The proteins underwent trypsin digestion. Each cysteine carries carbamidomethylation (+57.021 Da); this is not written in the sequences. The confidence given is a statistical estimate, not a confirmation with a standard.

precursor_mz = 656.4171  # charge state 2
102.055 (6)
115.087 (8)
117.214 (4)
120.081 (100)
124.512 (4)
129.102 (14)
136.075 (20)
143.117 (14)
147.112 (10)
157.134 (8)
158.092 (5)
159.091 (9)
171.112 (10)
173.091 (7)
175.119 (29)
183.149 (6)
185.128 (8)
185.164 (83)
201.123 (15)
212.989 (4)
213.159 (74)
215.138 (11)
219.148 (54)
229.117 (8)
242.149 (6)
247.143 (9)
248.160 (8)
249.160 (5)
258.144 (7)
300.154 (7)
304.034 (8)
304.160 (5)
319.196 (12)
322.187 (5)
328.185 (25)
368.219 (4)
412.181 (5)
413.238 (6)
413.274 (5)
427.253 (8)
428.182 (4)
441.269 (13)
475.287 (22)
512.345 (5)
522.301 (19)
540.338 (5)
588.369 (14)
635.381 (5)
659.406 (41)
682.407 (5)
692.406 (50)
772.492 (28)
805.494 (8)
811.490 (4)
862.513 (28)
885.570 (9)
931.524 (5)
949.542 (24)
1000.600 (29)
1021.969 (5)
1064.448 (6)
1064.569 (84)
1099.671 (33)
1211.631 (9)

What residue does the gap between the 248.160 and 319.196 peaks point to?
A difference of 71.036 is observed; it matches alanine (A), residue mass 71.037.

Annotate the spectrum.
y1 = 147.112, y2 = 248.160, y3 = 319.196, y5 = 475.287, y6 = 588.369, y7 = 659.406, y8 = 772.492, y9 = 885.570, y10 = 1000.600, y11 = 1099.671, b2 = 213.159, b4 = 427.253, b5 = 540.338, y1-18 = 129.102, a2 = 185.164, a5 = 512.345, int ALG = 242.149, int LVD = 328.185, int DLIA = 413.238, int LVDL = 441.269

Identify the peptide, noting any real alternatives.
VLVDLIALGVATK - 99%